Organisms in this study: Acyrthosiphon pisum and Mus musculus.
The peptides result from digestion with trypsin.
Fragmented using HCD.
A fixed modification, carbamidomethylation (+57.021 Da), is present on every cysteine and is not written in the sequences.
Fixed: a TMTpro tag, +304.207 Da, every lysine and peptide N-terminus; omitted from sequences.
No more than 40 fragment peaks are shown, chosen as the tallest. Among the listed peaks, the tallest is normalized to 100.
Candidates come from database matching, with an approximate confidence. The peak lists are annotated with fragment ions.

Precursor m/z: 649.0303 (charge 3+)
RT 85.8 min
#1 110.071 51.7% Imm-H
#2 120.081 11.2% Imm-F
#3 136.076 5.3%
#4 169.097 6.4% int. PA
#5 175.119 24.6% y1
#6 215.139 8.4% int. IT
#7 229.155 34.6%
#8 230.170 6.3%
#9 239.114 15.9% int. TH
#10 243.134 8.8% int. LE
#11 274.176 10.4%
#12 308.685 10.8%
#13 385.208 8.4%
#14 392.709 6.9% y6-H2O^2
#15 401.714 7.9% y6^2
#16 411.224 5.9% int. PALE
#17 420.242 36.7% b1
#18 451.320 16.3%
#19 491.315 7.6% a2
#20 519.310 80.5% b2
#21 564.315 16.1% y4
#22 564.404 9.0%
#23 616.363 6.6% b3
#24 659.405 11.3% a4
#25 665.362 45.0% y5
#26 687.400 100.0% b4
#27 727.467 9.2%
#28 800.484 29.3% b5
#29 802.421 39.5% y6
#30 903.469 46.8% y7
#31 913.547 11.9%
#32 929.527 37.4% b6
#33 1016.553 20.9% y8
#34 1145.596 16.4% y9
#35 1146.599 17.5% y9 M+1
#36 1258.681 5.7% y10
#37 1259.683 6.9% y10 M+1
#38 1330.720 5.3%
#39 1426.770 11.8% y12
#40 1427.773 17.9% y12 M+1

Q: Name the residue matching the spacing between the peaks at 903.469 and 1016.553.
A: The difference is 113.084, which corresponds to leucine or isoleucine (L/I), residue mass 113.084.

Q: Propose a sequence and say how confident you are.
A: DVPALEITHTFLER (prob. 0.99)

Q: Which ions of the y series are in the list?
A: y1, y4, y5, y6, y7, y8, y9, y10 and y12.

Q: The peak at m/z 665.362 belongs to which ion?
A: The peak at m/z 665.362 is the ion y5, which here means the last 5 residues (TFLER), charge 1+.